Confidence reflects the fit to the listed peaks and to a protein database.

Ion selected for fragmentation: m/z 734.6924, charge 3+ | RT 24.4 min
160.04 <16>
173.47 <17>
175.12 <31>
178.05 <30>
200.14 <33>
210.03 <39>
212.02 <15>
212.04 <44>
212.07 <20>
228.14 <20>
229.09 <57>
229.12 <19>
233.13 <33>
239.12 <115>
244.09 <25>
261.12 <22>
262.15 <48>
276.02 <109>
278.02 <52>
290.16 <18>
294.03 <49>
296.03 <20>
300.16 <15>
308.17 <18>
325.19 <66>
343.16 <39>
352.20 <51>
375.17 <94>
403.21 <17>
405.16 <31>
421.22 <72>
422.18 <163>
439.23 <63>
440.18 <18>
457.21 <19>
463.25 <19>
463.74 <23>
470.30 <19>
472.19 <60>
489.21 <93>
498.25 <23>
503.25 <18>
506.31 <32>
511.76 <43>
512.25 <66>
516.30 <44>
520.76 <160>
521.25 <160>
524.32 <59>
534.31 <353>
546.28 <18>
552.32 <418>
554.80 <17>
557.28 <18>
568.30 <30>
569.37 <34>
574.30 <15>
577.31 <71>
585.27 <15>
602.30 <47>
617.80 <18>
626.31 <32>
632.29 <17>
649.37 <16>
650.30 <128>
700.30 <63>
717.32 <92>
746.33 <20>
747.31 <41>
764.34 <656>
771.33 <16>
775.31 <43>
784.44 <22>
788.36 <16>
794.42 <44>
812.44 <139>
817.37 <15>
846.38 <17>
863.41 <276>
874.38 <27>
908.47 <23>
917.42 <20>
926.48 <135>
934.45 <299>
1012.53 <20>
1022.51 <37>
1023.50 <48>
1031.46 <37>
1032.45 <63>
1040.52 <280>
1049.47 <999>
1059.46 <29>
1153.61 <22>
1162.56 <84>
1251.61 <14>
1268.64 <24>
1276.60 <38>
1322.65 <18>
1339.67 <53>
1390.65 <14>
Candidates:
1. HTISLPYNNIDAVNEVC[Carbamidomethyl]SR (confident, 99%)
Mods: carbamidomethylation on C17; Calculated monoisotopic mass: 2201.0535 Da; Share of listed intensity explained: 86%; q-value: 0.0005; Source protein: Glutamate-1-semialdehyde 2,1-aminomutase (hemL, Q1Q3G1); Residues: 204-222; Species: Kuenenia stuttgartiensis; Measured neutral mass: 2201.055 Da; Residues whose order the peaks leave open: H1-T2
Peak identities: y1 (175.12), int(NI-CO) (200.14), int(NI) (228.14), int(NN) (229.09), int(ID) (229.12), int(PY-CO) (233.13), b2 (239.12), int(NE) (244.09), int(PY) (261.12), y2 (262.15), int(IDA) (300.16), b6++ (325.19), int(NID) (343.16), b3 (352.20), int(PYN) (375.17), y3-NH3 (405.16), b4-H2O (421.22), y3 (422.18), b4 (439.23), int(NNID) (457.21), b8++ (463.74), int(PYNN) (489.21), y4-H2O (503.25), b9-H2O++ (511.76), b9-NH3++ (512.25), b9++ (520.76), y4 (521.25), a5 (524.32), b5-H2O (534.31), b5 (552.32), b10-H2O++ (568.30), b10++ (577.31), int(PYNNI) (602.30), b11-NH3++ (626.31), y5-H2O (632.29), b6 (649.37), y5 (650.30), int(PYNNID) (717.32), y6-H2O (746.33), y6-NH3 (747.31), y6 (764.34), a7 (784.44), b7-H2O (794.42), b7 (812.44), y14-NH3++ (817.37), y7-NH3 (846.38), y7 (863.41), b8-H2O (908.47), y8-NH3 (917.42), b8 (926.48), y8 (934.45), a9 (1012.53), b9-H2O (1022.51), b9-NH3 (1023.50), y9-H2O (1031.46), y9-NH3 (1032.45), b9 (1040.52), y9 (1049.47), b10 (1153.61), y10 (1162.56), b11-NH3 (1251.61), b11 (1268.64), y11 (1276.60), b12-NH3 (1322.65), b12 (1339.67), y12 (1390.65)

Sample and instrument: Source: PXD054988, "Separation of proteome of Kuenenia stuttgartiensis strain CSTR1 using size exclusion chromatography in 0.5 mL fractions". organism=Candidatus Kuenenia stuttgartensis. Sample conditions: run type: fraction series; strain: CSTR1; material: cell extract; extract: size exclusion fraction F17 (0.5 mL); fraction: F17. Proteins were digested with trypsin. Note that the data were acquired on Orbitrap Fusion with HCD fragmentation.